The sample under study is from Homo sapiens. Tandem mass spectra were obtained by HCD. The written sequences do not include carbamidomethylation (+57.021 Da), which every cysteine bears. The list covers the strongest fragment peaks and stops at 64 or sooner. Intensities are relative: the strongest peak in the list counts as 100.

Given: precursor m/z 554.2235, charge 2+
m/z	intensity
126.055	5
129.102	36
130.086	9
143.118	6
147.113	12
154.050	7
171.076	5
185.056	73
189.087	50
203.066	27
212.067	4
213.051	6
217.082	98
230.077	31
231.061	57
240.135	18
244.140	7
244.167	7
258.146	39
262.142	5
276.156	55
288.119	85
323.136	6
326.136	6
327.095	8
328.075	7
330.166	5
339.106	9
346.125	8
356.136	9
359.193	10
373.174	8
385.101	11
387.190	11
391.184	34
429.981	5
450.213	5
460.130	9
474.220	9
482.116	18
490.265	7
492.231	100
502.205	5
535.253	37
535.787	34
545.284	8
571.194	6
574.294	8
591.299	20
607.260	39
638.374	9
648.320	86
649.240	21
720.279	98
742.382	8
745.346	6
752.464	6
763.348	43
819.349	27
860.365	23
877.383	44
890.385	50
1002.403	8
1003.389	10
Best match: DDNDGVTDEK, 99%
Monoisotopic mass: 1106.4364 Da | Explained intensity: 42% | Taxon: Homo sapiens | Residues the ladder does not order: none
Assignments: 147.113 is y1; 276.156 is y2; 391.184 is y3; 492.231 is y4; 591.299 is y5; 648.320 is y6; 763.348 is y7; 877.383 is y8; 231.061 is b2; 460.130 is b4; 129.102 is y1-H2O; 130.086 is y1-NH3; 258.146 is y2-H2O; 373.174 is y3-H2O; 474.220 is y4-H2O; 860.365 is y8-NH3; 213.051 is b2-H2O; 327.095 is b3-H2O; 328.075 is b3-NH3; 203.066 is a2; 346.125 is internal TDE